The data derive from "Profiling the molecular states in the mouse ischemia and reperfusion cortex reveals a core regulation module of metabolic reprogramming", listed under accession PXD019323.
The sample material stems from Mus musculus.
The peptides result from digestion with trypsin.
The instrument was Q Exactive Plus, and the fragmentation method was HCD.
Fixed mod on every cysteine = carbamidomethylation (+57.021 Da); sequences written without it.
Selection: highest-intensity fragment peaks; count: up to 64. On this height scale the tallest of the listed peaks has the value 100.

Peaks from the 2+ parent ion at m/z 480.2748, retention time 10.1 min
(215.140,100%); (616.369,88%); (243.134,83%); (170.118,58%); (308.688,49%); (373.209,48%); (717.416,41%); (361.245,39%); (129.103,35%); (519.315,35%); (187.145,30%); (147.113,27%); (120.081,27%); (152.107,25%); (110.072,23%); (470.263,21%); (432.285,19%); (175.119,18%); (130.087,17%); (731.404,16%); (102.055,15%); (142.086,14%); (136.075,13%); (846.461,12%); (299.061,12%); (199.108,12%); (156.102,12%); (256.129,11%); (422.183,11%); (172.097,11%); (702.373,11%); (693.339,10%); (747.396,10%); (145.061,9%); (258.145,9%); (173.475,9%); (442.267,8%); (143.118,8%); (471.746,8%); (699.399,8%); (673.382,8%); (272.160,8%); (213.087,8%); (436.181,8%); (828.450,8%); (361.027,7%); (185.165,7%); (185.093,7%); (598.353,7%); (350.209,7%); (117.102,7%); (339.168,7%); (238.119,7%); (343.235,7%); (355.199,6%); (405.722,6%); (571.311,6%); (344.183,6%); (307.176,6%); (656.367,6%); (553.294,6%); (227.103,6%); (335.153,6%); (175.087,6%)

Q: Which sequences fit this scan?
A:
1) LETPSAK[hydroxyisobutyryl]K [0.90]

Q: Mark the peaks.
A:
imm(E): 102.055
y1-H2O: 129.103
y1-NH3: 130.087
y1: 147.113
int PS: 185.093
int TP: 199.108
a2: 215.140
int PSA-H2O: 238.119
b2: 243.134
int PSA: 256.129
y5(2+): 308.688
y2-H2O: 343.235
b3: 344.183
y6-H2O(2+): 350.209
int SAK[hydroxyisobutyryl]-H2O: 355.199
y2: 361.245
int SAK[hydroxyisobutyryl]: 373.209
y3: 432.285
int PSAK[hydroxyisobutyryl]: 470.263
y4: 519.315
y5-H2O: 598.353
y5: 616.369
y6-H2O: 699.399
y6: 717.416
y7-H2O: 828.450
y7: 846.461

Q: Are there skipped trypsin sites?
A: Missed sites: 0.

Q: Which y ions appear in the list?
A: y1, y2, y3, y4, y5, y6 and y7.